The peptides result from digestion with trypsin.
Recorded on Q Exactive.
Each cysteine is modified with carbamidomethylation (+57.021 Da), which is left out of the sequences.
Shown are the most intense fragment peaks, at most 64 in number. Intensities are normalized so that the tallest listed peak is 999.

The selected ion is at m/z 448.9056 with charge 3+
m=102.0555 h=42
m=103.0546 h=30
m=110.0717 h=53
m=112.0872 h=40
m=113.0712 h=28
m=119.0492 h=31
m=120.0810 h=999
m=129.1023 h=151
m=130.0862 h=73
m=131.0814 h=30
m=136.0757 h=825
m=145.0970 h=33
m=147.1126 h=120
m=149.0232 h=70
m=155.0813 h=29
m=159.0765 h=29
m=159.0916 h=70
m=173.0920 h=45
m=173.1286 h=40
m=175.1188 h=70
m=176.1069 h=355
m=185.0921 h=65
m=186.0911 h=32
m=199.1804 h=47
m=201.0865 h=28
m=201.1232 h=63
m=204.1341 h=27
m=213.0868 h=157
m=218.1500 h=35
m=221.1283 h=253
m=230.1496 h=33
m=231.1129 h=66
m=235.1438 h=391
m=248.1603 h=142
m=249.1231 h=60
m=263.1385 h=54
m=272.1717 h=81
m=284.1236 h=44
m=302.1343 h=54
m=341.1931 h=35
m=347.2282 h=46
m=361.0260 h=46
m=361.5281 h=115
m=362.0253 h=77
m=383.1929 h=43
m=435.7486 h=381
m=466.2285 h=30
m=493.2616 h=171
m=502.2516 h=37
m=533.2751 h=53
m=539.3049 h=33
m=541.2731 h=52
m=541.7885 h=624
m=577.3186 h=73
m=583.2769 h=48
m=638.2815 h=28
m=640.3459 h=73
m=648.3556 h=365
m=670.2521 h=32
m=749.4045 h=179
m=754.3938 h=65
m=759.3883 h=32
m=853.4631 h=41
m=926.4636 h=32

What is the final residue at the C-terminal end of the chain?
Arginine (R)

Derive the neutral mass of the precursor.
1343.695 Da; that is (m/z − 1.00728) times 3.

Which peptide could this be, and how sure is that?
  VYPDVNTQRPR (very strong, 99%)

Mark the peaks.
112.0872: imm(R-NH3), 136.0757: imm(Y), 175.1188: y1, 235.1438: a2, 263.1385: b2, 272.1717: y2, 361.5281: y9+++, 435.7486: y7++, 493.2616: y8++, 533.2751: y9-NH3++, 539.3049: y4-NH3, 541.7885: y9++, 640.3459: y5-NH3, 754.3938: y6-NH3, 853.4631: y7-NH3